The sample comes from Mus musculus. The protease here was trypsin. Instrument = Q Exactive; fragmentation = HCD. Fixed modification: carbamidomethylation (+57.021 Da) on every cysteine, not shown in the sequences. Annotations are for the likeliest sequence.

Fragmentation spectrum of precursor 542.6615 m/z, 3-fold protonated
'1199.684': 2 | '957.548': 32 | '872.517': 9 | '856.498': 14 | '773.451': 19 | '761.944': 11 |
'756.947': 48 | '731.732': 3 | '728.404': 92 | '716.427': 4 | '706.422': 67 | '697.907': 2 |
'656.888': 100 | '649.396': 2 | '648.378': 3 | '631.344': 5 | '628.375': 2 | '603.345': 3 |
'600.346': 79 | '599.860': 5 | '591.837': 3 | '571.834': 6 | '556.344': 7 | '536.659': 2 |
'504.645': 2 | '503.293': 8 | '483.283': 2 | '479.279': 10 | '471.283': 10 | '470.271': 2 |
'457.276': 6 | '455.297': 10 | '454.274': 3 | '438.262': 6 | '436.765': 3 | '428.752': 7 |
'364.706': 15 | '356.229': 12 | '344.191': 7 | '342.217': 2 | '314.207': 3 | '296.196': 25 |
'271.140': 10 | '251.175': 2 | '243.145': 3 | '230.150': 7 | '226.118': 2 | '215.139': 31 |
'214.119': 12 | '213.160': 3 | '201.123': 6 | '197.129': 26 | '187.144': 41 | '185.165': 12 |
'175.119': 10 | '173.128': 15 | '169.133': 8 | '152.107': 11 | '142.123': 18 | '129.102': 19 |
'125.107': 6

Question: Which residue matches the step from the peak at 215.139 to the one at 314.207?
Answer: gap=99.068; residue=valine (V); residue mass=99.068

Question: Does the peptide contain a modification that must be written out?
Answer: Yes, this peptide carries a diglycine remnant of ubiquitin on K5.

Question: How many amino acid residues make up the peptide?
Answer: Residues: 13.

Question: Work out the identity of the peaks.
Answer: 173.128 internal-TV-CO | 175.119 y1 | 185.165 internal-VL-CO | 187.144 a2 | 197.129 b2-H2O | 201.123 internal-TV | 213.160 internal-VL | 215.139 b2 | 226.118 internal-PQ | 230.150 internal-TK | 243.145 y4-H2O++ | 296.196 b3-H2O | 314.207 b3 | 344.191 internal-K(gg)T | 356.229 internal-LK(gg) | 364.706 y6++ | 428.752 y7++ | 438.262 y10+++ | 455.297 internal-VLK(gg) | 457.276 internal-LK(gg)T | 470.271 y8-H2O++ | 471.283 y11+++ | 479.279 y8++ | 503.293 y4 | 536.659 parent-H2O+++ | 556.344 internal-TVLK(gg) | 591.837 y9-NH3++ | 600.346 y9++ | 648.378 y10-NH3++ | 656.888 y10++ | 697.907 y11-NH3++ | 706.422 y11++ | 728.404 y6 | 756.947 y12++ | 856.498 y7 | 957.548 y8 | 1199.684 y9

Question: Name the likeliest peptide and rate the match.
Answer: LTVLK(gg)TKPQSIQR [0.99]